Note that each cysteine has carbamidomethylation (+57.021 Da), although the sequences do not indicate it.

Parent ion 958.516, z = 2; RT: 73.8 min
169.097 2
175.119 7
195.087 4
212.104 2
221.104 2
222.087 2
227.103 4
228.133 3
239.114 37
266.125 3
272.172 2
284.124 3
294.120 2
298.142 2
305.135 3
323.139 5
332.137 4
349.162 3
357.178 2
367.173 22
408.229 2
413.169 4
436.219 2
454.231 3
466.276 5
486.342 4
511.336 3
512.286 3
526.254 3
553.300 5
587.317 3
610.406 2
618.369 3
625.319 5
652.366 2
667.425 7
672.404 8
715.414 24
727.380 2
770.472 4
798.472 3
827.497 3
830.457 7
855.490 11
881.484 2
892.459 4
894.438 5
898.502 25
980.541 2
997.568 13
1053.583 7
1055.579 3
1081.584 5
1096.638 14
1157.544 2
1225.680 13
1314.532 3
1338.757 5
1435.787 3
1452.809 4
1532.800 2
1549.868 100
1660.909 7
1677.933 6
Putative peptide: THQPNLEVVPEGELVVR, very high, 99%
Modified residues: none | Chemical formula: C84H138N24O27 | Explained intensity: 68% | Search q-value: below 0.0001 | Observed mass: 1915.017 Da | Order taken from the database: T1-H2, P10-E11, G12-E13, L14-V16
Explained peaks: y1 = 175.12, y4 = 486.34, y6 = 672.40, y8 = 898.50, y9 = 997.57, y10 = 1096.64, y11 = 1225.68, y12 = 1338.76, y13 = 1452.81, y14 = 1549.87, y15 = 1677.93, b2 = 239.11, b3 = 367.17, y9-NH3 = 980.54, y13-NH3 = 1435.79, y15-H2O++ = 830.46, b2-H2O = 221.10, b3-H2O = 349.16, internal PN = 212.10, internal PE = 227.10, internal NL = 228.13, internal HQ = 266.13, internal PEG = 284.12, internal NLE = 357.18, internal PEGE = 413.17, internal PNLE = 454.23, internal PEGEL = 526.25, internal PNLEV = 553.30, internal PEGELV = 625.32, internal PNLEVV = 652.37

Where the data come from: Experimental condition: organism: Cuerna striata; material: spermatostyles (pooled from several males); extract: SDS-PAGE gel slice, in-gel tryptic digest; fraction: gel slice 2. The digest was prepared with trypsin. The data come from Orbitrap Fusion Lumos.